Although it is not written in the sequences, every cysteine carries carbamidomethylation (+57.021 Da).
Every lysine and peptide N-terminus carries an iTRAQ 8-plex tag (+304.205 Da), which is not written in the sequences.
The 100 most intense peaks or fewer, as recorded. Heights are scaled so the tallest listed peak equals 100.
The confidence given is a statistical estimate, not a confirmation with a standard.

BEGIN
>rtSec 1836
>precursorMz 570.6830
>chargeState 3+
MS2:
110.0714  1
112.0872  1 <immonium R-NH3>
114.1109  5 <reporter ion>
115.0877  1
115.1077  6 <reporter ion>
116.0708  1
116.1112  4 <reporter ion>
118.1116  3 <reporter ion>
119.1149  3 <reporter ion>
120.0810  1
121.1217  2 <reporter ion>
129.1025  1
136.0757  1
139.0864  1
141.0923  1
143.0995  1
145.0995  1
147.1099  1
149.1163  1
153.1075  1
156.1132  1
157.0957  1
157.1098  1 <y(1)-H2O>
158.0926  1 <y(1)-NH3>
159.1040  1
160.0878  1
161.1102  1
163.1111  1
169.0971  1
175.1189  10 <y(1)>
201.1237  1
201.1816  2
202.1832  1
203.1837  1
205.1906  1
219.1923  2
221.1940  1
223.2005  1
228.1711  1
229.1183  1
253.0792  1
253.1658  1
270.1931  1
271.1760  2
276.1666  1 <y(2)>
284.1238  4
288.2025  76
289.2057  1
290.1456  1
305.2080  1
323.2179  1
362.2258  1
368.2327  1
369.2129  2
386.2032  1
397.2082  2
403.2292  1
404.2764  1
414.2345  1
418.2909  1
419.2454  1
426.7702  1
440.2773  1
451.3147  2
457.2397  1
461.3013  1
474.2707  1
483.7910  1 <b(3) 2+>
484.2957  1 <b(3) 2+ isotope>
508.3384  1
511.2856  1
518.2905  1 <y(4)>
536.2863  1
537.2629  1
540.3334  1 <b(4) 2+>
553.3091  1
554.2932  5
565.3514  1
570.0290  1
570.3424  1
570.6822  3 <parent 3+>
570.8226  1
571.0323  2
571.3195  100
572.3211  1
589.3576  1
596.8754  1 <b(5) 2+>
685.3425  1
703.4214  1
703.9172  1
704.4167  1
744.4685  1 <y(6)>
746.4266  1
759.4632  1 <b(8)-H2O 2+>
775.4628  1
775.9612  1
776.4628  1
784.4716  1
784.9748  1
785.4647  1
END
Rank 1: NKDILIETR
How sure: very likely, 90%
Could also be: none
Modifications: only the fixed ones | Elemental formula: C61[13C]14H132N20[15N]2O22 | Calculated mass: 1709.0297 Da | Precursor mass error: -1.5 ppm | Intensity explained: 15% | Bond coverage: 5 of 8 | Species: Penaeus vannamei | Residues the ladder does not order: N1-D3, I6-E7

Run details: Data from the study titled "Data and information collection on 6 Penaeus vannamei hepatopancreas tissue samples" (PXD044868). The biological source of the sample is Penaeus vannamei. The sample: material: hepatopancreas; treatment: white spot syndrome virus infection; time: 12 h post infection. Digestion protease: trypsin. Mass spectrometer used: Q Exactive HF.